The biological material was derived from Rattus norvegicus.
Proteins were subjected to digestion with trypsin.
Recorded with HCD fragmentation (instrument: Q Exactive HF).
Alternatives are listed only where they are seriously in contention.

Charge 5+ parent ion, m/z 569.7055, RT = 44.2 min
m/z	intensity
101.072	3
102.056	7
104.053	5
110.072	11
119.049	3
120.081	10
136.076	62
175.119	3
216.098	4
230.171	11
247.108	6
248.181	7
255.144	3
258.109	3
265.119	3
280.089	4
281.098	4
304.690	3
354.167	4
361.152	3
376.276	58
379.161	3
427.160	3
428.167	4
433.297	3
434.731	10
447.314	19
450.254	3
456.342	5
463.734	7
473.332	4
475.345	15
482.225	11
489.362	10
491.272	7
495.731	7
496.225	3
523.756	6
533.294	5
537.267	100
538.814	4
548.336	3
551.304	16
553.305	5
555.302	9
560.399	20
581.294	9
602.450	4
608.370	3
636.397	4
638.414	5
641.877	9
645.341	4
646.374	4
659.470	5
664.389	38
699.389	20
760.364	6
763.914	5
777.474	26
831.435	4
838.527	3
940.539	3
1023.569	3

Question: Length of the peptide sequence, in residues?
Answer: The peptide is 18 residues long.

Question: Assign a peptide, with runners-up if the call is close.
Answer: (+229.16)-YGTLIYTNYEN(+0.98)GK(+229.16)DDYVK(+229.16)
Chance of being right: 98%

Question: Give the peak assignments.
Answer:
* 102.06 = Imm-E
* 136.08 = Imm-Y
* 216.10 = TN internal
* 230.17 = tag ion
* 247.11 = YT-H2O internal
* 265.12 = YT internal
* 361.15 = YTN-H2O internal
* 376.28 = y_1+
* 379.16 = YTN internal
* 434.73 = y_5++
* 450.25 = b_2+
* 475.35 = y_2+
* 533.29 = b_3-H2O+
* 551.30 = b_3+
* 636.40 = a_4+
* 638.41 = y_3+
* 641.88 = y_7++
* 645.34 = N(+0.98)GK(+229.16)D internal
* 646.37 = b_4-H2O+
* 664.39 = b_4+
* 699.39 = y_8++
* 763.91 = y_9++
* 777.47 = b_5+
* 940.54 = b_6+
* 1023.57 = b_7-H2O+